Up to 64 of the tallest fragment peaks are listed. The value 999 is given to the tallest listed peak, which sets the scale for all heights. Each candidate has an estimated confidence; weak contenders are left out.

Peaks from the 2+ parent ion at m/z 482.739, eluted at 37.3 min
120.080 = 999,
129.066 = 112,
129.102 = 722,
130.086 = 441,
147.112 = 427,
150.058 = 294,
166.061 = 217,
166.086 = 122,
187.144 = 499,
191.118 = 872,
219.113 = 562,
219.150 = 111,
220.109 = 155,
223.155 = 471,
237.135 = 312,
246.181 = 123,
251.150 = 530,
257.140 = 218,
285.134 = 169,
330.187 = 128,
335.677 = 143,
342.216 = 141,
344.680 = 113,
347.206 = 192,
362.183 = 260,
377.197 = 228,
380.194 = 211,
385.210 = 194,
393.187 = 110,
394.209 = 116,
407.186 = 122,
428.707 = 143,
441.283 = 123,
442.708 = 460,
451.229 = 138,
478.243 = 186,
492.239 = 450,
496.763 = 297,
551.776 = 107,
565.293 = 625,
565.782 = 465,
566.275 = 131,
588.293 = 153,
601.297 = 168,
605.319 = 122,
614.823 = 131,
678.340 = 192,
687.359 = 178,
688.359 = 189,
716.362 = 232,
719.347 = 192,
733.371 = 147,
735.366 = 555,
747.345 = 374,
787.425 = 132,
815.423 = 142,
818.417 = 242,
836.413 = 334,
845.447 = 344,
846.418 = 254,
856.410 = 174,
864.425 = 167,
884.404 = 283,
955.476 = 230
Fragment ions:
150.058,y1 +M
678.340,y5
735.366,y6 +G
836.413,y7 +T
129.066,b2 +GA
716.362,b7
815.423,b8 +V
251.150,y4-17^2
818.417,y7-18
688.359,a7
787.425,a8
Candidate peptides:
#1 GATGC[Carbamidomethyl]RLVM	99%
PTMs: carbamidomethylation on C5; Elemental formula: C38H69N13O12S2; Monoisotopic mass: 963.4630 Da; Intensity explained: 17%; Backbone bonds with an ion: 5 of 8; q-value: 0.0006; Protein match: Trifunctional enzyme subunit beta, mitochondrial (HADHB, P55084); Residues: 431-439; Observed mass: 963.463 Da; Residues the ladder does not order: G1-A2, C5-L7

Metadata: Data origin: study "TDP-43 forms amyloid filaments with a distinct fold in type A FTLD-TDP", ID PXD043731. Sampled organism(s): Homo sapiens. Peptides were produced with chymotrypsin as the protease. Spectra were acquired by HCD fragmentation; the instrument was Orbitrap Eclipse.